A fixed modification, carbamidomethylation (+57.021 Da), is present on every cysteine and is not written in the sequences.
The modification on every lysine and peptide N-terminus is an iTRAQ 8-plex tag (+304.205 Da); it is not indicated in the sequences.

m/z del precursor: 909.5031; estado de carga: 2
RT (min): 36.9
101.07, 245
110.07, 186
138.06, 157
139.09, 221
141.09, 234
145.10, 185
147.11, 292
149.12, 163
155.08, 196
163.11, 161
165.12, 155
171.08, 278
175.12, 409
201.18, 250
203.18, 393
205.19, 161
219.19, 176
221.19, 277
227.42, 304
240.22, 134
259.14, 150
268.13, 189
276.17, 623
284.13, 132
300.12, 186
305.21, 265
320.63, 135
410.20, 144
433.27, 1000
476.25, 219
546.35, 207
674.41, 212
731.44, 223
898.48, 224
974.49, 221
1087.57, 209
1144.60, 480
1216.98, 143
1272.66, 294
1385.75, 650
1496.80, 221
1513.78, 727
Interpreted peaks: 101.07 [Imm-Q] | 175.12 [y1] | 259.14 [y2-NH3] | 276.17 [y2] | 305.21 [whole tag] | 433.27 [b1] | 476.25 [y4] | 546.35 [b2] | 674.41 [b3] | 731.44 [b4] | 974.49 [y8] | 1087.57 [y9] | 1144.60 [y10] | 1272.66 [y11] | 1385.75 [y12]
Top hit: QLQGIQIQEAETR
Reliability: secure, 99%
Also possible: n/a
Modified residues: only the fixed ones
Theoretical neutral mass: 1816.9950 Da
Share of listed intensity explained: 47%
Backbone bonds with an ion: 8 of 12
Observed mass: 1816.992 Da

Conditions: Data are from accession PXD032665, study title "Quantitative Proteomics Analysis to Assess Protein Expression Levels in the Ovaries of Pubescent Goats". Taxon: Capra hircus. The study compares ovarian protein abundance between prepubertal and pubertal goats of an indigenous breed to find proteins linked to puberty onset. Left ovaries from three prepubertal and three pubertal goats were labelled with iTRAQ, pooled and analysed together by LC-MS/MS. Conditions of this sample: strain: Anhui white goat; material: ovary; itraq mix: prepubertal and pubertal ovaries. The proteins had been digested by trypsin. The mass spectrometer used for acquisition was Q Exactive HF.